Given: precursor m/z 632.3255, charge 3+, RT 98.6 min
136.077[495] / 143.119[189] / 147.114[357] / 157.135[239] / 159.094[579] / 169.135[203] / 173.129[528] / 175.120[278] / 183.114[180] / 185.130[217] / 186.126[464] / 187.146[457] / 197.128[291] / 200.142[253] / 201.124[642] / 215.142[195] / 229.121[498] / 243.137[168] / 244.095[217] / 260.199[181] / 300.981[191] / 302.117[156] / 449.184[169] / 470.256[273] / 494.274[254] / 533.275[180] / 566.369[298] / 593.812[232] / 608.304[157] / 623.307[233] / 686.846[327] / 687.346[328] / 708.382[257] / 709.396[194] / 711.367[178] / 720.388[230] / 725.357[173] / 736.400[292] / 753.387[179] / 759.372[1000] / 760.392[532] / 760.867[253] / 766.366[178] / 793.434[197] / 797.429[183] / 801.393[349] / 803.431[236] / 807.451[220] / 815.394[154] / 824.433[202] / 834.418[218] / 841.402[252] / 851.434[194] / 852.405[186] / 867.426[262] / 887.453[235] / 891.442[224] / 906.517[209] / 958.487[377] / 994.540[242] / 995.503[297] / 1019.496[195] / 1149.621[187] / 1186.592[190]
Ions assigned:
175.120  y1
533.275  y4
759.372  y6
887.453  y7
958.487  y8
1186.592  y10
593.812  y10++
686.846  y11++
760.392  y12++
891.442  y14++
229.121  b2
608.304  b10-H2O++
801.393  b13-H2O++
852.405  b14-NH3++
201.124  a2
449.184  FWD internal
159.094  imm. W
687.346  y11++ isotope
Leading candidate: LDFFWDIAKPEQETR [99%]
Modifications: none
Calculated monoisotopic mass: 1893.9261 Da
Share of listed intensity explained: 37%
Cleavages seen: 10 of 14
Protein: Myb-binding protein 1A (MYBBP1A, Q9BQG0)
Specificity: one end was not made by the enzyme
Residues whose order the peaks leave open: D6-I7, P10-E11, Q12-T14

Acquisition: Sample origin: Homo sapiens. The sample: strain: HK-2; material: cells. Proteolysis was carried out with trypsin. The instrument was Q Exactive, and the fragmentation method was HCD.